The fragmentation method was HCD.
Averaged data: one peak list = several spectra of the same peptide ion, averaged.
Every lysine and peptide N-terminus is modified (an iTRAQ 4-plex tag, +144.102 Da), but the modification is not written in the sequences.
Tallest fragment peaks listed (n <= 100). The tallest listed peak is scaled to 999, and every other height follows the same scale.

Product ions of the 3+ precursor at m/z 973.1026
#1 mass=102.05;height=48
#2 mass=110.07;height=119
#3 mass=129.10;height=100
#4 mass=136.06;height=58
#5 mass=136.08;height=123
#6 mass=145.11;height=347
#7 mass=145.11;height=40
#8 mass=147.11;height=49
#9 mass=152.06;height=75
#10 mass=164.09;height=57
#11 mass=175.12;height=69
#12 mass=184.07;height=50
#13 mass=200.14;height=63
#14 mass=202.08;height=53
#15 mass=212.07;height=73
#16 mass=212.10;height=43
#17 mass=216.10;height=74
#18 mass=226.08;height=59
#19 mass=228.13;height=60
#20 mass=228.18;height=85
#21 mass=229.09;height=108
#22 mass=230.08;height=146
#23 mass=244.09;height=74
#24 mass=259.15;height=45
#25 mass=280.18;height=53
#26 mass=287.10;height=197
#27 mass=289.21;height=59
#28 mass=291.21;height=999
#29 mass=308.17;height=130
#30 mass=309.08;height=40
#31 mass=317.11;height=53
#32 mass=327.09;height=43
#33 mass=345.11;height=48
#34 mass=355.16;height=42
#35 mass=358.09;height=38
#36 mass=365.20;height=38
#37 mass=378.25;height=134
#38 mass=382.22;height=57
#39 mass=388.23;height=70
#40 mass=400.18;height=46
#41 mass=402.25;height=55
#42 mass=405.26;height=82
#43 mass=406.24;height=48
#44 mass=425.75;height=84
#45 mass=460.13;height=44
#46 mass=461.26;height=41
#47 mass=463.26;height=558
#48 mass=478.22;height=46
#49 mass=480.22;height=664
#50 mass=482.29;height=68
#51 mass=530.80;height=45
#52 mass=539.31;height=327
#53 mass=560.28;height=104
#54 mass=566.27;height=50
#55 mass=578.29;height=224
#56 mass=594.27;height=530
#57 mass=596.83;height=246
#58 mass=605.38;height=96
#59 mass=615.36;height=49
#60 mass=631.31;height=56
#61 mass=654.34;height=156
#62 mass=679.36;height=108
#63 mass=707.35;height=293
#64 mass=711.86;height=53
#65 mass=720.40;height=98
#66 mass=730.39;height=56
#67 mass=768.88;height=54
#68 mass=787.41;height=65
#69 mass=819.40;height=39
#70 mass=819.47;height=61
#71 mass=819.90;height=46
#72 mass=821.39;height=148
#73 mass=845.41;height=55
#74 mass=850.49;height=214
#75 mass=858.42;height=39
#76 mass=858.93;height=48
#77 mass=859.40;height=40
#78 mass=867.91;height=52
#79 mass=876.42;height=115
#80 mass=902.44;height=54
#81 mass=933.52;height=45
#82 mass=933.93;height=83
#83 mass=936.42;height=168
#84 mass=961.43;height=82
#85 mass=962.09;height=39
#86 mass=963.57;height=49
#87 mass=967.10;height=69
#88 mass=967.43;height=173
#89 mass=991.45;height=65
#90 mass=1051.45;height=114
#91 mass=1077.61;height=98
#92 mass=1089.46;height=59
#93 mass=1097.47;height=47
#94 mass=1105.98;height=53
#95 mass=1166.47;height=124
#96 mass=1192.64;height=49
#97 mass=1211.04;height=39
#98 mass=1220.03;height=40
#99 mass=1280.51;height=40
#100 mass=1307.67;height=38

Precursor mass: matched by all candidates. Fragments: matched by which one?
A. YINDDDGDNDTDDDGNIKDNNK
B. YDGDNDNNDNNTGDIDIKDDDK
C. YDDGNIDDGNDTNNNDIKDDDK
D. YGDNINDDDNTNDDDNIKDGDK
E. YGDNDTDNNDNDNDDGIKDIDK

Selected: D, YGDNINDDDNTNDDDNIKDGDK. The b and y ions that match come to 5 for A, 4 for B, 3 for C, 31 for D and 6 for E.

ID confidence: 99%
Annotation: 136.08 -> Y immonium; 145.11 -> tag ion; 200.14 -> internal NI-CO; 202.08 -> internal DN-CO; 216.10 -> internal NT; 228.13 -> internal NI; 230.08 -> internal DN; 280.18 -> a1; 287.10 -> internal GDN; 291.21 -> y1; 308.17 -> b1; 345.11 -> internal NDD; 365.20 -> b2; 388.23 -> y2-H2O; 400.18 -> internal GDNI; 406.24 -> y2; 425.75 -> y5(2+); 460.13 -> internal NDDD; 463.26 -> y3; 480.22 -> b3; 482.29 -> y6(2+); 530.80 -> y7-NH3(2+); 539.31 -> y7(2+); 560.28 -> y4-H2O; 566.27 -> a4; 578.29 -> y4; 594.27 -> b4; 596.83 -> y8(2+); 615.36 -> internal DNIK; 654.34 -> y9(2+); 679.36 -> a5; 707.35 -> b5; 711.86 -> y10(2+); 768.88 -> y11(2+); 819.40 -> y12(2+); 819.90 -> y12(2+) M+1; 821.39 -> b6; 850.49 -> y5; 867.91 -> y13-NH3(2+); 876.42 -> y13(2+); 933.93 -> y14(2+); 936.42 -> b7; 963.57 -> y6; 967.10 -> precursor-H2O(3+); 967.43 -> precursor-NH3(3+); 991.45 -> y15(2+); 1051.45 -> b8; 1077.61 -> y7; 1097.47 -> y17-NH3(2+); 1105.98 -> y17(2+); 1166.47 -> b9; 1192.64 -> y8; 1211.04 -> y19-NH3(2+); 1280.51 -> b10; 1307.67 -> y9